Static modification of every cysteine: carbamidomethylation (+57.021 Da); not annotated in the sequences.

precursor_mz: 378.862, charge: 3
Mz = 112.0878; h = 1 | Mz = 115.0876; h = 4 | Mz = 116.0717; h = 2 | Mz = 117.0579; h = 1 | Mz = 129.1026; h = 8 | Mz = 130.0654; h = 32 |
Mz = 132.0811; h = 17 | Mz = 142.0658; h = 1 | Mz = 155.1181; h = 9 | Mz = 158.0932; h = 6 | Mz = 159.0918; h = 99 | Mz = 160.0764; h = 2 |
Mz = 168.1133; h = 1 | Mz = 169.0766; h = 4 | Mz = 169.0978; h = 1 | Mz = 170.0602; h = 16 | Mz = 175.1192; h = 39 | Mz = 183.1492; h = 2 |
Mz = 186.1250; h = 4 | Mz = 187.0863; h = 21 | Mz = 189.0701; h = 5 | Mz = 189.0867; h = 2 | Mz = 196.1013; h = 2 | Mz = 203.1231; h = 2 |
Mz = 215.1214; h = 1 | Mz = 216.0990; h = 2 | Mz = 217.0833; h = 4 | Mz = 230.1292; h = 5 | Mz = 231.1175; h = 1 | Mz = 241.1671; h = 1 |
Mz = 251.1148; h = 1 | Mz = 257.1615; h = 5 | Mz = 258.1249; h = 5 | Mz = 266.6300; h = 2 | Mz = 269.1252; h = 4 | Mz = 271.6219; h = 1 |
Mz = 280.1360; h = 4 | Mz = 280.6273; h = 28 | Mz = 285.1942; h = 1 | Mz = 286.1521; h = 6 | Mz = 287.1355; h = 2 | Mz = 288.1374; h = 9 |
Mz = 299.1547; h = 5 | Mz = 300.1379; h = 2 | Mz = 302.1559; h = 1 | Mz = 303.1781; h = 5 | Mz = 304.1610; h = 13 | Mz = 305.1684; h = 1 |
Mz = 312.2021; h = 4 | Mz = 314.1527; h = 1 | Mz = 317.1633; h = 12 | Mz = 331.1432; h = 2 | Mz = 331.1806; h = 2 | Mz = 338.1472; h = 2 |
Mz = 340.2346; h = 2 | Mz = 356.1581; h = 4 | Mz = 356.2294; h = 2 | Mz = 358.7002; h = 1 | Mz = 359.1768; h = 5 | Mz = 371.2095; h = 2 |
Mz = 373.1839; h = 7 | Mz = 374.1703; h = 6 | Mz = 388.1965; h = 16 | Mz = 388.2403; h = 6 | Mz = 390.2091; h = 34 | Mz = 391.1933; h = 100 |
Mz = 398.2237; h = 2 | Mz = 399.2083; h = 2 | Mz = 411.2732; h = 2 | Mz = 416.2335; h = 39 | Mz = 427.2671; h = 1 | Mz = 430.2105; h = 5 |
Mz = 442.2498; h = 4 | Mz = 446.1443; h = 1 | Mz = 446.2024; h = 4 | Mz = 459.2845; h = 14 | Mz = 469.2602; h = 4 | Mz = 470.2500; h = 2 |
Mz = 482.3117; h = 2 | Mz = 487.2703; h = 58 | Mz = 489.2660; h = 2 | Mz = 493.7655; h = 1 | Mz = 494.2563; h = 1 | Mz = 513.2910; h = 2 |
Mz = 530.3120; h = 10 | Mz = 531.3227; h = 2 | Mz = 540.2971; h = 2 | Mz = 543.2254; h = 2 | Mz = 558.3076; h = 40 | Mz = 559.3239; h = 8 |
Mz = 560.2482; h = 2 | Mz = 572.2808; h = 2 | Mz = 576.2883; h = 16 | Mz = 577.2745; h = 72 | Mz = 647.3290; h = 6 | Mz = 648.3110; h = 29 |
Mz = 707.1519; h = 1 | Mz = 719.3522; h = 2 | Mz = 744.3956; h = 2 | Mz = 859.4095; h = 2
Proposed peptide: KGMVAAWSQ[+0.9840]R - 0.99
Theoretical neutral mass: 1133.5652 Da
Share of listed intensity explained: 69%
Bonds covered: 8 of 9
Protein match: Ribosyldihydronicotinamide dehydrogenase [quinone] (NQO2, P16083)
Protein positions: 202-211
Observed mass: 1133.564 Da
Matched peaks: 112.0878 is Imm-R-NH3 | 158.0932 is y1-NH3 | 159.0918 is Imm-W | 168.1133 is b2-H2O | 169.0978 is b2-NH3 | 175.1192 is y1 | 186.1250 is b2 | 189.0701 is internal-GM | 189.0867 is internal-SQ[+0.9840]-CO | 196.1013 is y3^2+ | 203.1231 is internal-MV-CO | 217.0833 is internal-SQ[+0.9840] | 230.1292 is internal-AW-CO | 231.1175 is internal-MV | 258.1249 is internal-AW | 280.1360 is y4-H2O^2+ | 280.6273 is y4-NH3^2+ | 286.1521 is y2-H2O | 287.1355 is y2-NH3 | 288.1374 is internal-GMV | 299.1547 is b3-H2O | 300.1379 is b3-NH3 | 302.1559 is internal-MVA | 304.1610 is y2 | 317.1633 is b3 | 359.1768 is internal-GMVA | 373.1839 is precursor-NH3^3+ | 374.1703 is y3-NH3 | 388.2403 is a4 | 391.1933 is y3 | 398.2237 is b4-H2O | 399.2083 is b4-NH3 | 416.2335 is b4 | 469.2602 is b5-H2O | 470.2500 is b5-NH3 | 487.2703 is b5 | 530.3120 is a6 | 540.2971 is b6-H2O | 558.3076 is b6 | 560.2482 is y4-NH3 | 577.2745 is y4 | 648.3110 is y5 | 719.3522 is y6 | 744.3956 is b7

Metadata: Origin (species): Homo sapiens. Peptides were generated by digestion with trypsin. Peptides were fragmented with HCD.